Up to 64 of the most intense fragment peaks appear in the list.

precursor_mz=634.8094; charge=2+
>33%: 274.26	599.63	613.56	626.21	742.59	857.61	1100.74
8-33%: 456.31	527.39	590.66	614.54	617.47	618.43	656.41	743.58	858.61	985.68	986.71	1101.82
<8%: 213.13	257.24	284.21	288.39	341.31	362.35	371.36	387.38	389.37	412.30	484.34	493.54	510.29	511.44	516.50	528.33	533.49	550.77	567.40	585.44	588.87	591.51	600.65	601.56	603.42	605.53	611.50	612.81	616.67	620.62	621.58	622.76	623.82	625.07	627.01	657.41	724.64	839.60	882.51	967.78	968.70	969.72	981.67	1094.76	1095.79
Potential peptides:
1. APDQDEPEVLR, 0.99
PTMs: none
Calculated mass: 1267.6044 Da
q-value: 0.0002
Precursor neutral mass: 1267.604 Da
Order taken from the database: none
Annotated peaks:
m/z 284.21: b3
m/z 288.39: y2
m/z 387.38: y3
m/z 412.30: b4
m/z 493.54: y8++
m/z 510.29: b5-NH3
m/z 511.44: b5-NH3 M+1
m/z 516.50: y4
m/z 527.39: b5
m/z 528.33: b5 M+1
m/z 590.66: y10-H2O++
m/z 599.63: y10++
m/z 613.56: y5
m/z 614.54: y5 M+1
m/z 626.21: precursor-H2O++
m/z 656.41: b6
m/z 657.41: b6 M+1
m/z 724.64: y6-H2O
m/z 742.59: y6
m/z 743.58: y6 M+1
m/z 839.60: y7-H2O
m/z 857.61: y7
m/z 858.61: y7 M+1
m/z 882.51: b8
m/z 968.70: y8-NH3
m/z 969.72: y8-NH3 M+1
m/z 981.67: b9
m/z 985.68: y8
m/z 986.71: y8 M+1
m/z 1094.76: b10
m/z 1095.79: b10 M+1
m/z 1100.74: y9
m/z 1101.82: y9 M+1

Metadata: The sample was sourced from Selaginella moellendorffii. Recorded for this sample: run type: fraction series; material: green tissue; extract: native protein extract, size exclusion chromatography; fraction: SEC fraction 23. Enzyme used for proteolysis: trypsin. What were the spectra measured on? Orbitrap Fusion Lumos. Fragment m/z values are accurate only to about 0.5.